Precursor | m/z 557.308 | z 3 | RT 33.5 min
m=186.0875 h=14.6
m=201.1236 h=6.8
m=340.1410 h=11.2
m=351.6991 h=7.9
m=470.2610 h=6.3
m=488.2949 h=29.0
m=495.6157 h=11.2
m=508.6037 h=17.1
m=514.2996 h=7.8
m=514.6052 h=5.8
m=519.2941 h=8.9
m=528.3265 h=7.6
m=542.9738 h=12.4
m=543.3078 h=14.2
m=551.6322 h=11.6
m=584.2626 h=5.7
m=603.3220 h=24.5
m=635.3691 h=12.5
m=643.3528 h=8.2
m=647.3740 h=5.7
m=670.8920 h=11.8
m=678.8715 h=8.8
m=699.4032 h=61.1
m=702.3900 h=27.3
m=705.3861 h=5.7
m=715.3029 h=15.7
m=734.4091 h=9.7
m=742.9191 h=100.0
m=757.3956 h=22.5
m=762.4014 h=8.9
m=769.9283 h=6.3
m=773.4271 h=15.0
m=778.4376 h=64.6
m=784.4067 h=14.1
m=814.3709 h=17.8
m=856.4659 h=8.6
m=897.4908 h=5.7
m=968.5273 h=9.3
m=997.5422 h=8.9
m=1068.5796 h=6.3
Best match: [Carbamyl]-AASGALRNLAVDARNK, fair
Neutral mass: 1668.902 Da
Interpreted peaks:
m=186.0875 h=14.6 "b2"
m=201.1236 h=6.8 "n/a"
m=340.1410 h=11.2 "n/a"
m=351.6991 h=7.9 "y6^2+"
m=470.2610 h=6.3 "n/a"
m=488.2949 h=29.0 "y4"
m=495.6157 h=11.2 "y14^3+"
m=508.6037 h=17.1 "n/a"
m=514.2996 h=7.8 "n/a"
m=514.6052 h=5.8 "n/a"
m=519.2941 h=8.9 "y15^3+"
m=528.3265 h=7.6 "n/a"
m=542.9738 h=12.4 "n/a"
m=543.3078 h=14.2 "n/a"
m=551.6322 h=11.6 "prec-17^3+"
m=584.2626 h=5.7 "n/a"
m=603.3220 h=24.5 "y5"
m=635.3691 h=12.5 "y11^2+"
m=643.3528 h=8.2 "n/a"
m=647.3740 h=5.7 "n/a"
m=670.8920 h=11.8 "y12^2+"
m=678.8715 h=8.8 "n/a"
m=699.4032 h=61.1 "y13^2+"
m=702.3900 h=27.3 "y6"
m=705.3861 h=5.7 "b14^2+"
m=715.3029 h=15.7 "n/a"
m=734.4091 h=9.7 "y14-17^2+"
m=742.9191 h=100.0 "y14^2+"
m=757.3956 h=22.5 "n/a"
m=762.4014 h=8.9 "b15^2+"
m=769.9283 h=6.3 "y15-17^2+"
m=773.4271 h=15.0 "y7"
m=778.4376 h=64.6 "y15^2+"
m=784.4067 h=14.1 "b8"
m=814.3709 h=17.8 "n/a"
m=856.4659 h=8.6 "n/a"
m=897.4908 h=5.7 "b9"
m=968.5273 h=9.3 "b10"
m=997.5422 h=8.9 "n/a"
m=1068.5796 h=6.3 "n/a"

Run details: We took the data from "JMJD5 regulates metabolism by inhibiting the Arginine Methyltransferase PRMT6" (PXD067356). Species in the dataset: Homo sapiens and Mus musculus. The study asks how the dioxygenase JMJD5 acts on its targets and identifies arginine hydroxylation of ISY1, which then inhibits PRMT6. These runs analyse ISY1 in the presence of wild-type or catalytically dead JMJD5, in triplicate, presumably to detect the JMJD5-dependent hydroxylation. Recorded for this sample: genotype: JMJD5 wild type. Proteins were subjected to digestion with trypsin. Spectra were acquired by HCD fragmentation; the instrument was Orbitrap Fusion Lumos.